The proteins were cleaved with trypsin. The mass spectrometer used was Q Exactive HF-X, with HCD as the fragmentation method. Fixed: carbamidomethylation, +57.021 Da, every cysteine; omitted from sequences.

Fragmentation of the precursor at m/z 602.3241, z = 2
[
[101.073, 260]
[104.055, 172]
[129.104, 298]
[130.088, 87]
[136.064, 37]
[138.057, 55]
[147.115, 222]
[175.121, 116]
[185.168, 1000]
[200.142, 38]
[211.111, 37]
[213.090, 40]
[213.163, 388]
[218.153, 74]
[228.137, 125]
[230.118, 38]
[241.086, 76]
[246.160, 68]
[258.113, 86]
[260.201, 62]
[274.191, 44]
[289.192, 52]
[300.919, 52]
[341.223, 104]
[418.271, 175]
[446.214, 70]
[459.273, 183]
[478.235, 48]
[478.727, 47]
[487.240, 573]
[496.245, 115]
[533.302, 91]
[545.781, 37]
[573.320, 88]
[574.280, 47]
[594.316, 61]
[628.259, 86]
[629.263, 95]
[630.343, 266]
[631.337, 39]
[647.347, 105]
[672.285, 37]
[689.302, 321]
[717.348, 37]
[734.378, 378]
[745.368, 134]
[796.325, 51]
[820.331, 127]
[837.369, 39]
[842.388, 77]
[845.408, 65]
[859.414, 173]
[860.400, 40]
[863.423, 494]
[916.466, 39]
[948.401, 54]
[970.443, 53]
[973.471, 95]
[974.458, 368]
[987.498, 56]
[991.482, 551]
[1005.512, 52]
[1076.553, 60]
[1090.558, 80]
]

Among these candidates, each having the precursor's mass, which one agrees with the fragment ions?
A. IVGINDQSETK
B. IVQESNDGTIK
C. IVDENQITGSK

B, IVQESNDGTIK. Matched b and y ions by option: 6 for A, 13 for B and 6 for C.

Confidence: firm, 99%
Interpreted peaks:
* 101.073 = immonium Q
* 129.104 = y1-H2O
* 130.088 = y1-NH3
* 147.115 = y1
* 185.168 = a2
* 200.142 = VQ-CO internal
* 213.163 = b2
* 228.137 = VQ internal
* 230.118 = QE-CO internal
* 258.113 = QE internal
* 260.201 = y2
* 341.223 = b3
* 418.271 = y4
* 487.240 = y9-H2O++
* 496.245 = y9++
* 533.302 = y5
* 545.781 = y10++
* 647.347 = y6
* 717.348 = y7-NH3
* 734.378 = y7
* 845.408 = y8-H2O
* 863.423 = y8
* 973.471 = y9-H2O
* 974.458 = y9-NH3
* 991.482 = y9
* 1090.558 = y10